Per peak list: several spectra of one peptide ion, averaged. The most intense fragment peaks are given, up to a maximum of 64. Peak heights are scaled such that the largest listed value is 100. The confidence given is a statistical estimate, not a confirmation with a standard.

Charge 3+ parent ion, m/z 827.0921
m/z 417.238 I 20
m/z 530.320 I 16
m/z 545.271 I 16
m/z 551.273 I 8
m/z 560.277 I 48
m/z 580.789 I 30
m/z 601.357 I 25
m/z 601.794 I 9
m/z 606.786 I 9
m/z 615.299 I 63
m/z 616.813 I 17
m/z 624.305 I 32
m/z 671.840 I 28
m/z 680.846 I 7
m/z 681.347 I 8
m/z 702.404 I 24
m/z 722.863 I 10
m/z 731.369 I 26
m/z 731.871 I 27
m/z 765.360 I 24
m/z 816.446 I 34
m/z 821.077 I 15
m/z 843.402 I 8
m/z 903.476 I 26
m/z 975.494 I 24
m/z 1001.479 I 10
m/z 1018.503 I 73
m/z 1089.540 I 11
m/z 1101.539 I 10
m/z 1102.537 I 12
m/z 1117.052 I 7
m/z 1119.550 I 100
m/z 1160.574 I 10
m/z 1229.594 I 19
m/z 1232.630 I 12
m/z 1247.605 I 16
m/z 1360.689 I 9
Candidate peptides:
#1 FVYAHFPINASITN(+0.98)SNTAIEIR (0.98)
Elemental formula: C113H171N29O34
Theoretical neutral mass: 2478.2543 Da
Explained intensity: 97%
Bonds covered: 14 of 21
Peak labels:
ion	m/z
y3	417.24
y4	530.32
b9^2	545.27
y10-18^2	551.27
y10^2	560.28
b10^2	580.79
y5	601.36
b11-18^2	615.30
y11^2	616.81
b11^2	624.31
b12-18^2	671.84
b12^2	680.85
b12^2 isotope	681.35
y6	702.40
b13-17^2	722.86
b13^2	731.37
b13^2 isotope	731.87
b6	765.36
y7	816.45
precursor-18^3	821.08
y8	903.48
b8	975.49
y9-17	1001.48
y9	1018.50
b9	1089.54
y10-18	1101.54
y10-18 isotope	1102.54
y20^2	1117.05
y10	1119.55
b10	1160.57
b11-18	1229.59
y11	1232.63
b11	1247.61
b12	1360.69

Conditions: Sample source (organism): Zea mays. The technique used to fragment the peptides was CID.